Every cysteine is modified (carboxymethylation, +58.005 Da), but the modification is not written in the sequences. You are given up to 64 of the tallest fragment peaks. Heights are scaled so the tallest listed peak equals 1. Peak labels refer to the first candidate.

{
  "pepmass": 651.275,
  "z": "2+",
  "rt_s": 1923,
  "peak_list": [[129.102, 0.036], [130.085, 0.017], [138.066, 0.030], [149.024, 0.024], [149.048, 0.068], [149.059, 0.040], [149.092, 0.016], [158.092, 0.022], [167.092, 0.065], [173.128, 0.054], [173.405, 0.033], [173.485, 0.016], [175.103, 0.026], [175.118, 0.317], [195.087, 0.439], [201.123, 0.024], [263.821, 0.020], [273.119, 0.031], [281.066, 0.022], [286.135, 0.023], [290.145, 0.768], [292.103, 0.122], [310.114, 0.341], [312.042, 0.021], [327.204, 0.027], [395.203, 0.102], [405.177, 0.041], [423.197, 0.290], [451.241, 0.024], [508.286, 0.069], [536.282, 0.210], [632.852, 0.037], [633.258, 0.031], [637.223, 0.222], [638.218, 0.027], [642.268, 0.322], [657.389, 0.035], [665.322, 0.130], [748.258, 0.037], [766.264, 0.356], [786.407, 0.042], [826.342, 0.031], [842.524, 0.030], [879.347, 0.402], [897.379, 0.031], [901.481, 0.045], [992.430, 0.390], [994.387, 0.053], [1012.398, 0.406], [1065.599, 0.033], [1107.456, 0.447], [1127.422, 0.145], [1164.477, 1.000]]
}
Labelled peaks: 1164.48 y10 | 290.15 y2 | 1107.46 y9 | 195.09 b2 | 1012.40 b9 | 879.35 y7 | 992.43 y8 | 766.26 y6 | 310.11 b3 | 642.27 precursor-H2O^2 | 175.12 y1 | 423.20 b4 | 637.22 y5 | 536.28 b5 | 1127.42 b10 | 665.32 b6 | 292.10 b3-H2O | 395.20 a4 | 508.29 a5 | 167.09 a2 | 994.39 b9-H2O | 748.26 y6-H2O | 826.34 b7 | 897.38 b8 | 273.12 y2-NH3 | 158.09 y1-NH3
Ranked matches:
1) HGDLLECADDR: confident, 99%
Elemental formula: C51H80N16O22S
Theoretical neutral mass: 1300.5354 Da
Cleavages seen: 10 of 10
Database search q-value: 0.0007
Cleavage: one end was not made by the enzyme
Order not shown by the fragments: none

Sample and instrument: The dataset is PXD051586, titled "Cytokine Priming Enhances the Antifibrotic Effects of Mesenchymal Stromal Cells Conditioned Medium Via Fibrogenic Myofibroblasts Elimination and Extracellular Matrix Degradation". The material is from Homo sapiens. Experimental condition: strain: adipose-derived mesenchymal stromal cells; material: conditioned medium; treatment: none (resting); extract: proteins retained on 3 kDa filter. The sample was digested using trypsin. Instrument for these spectra: Orbitrap Fusion.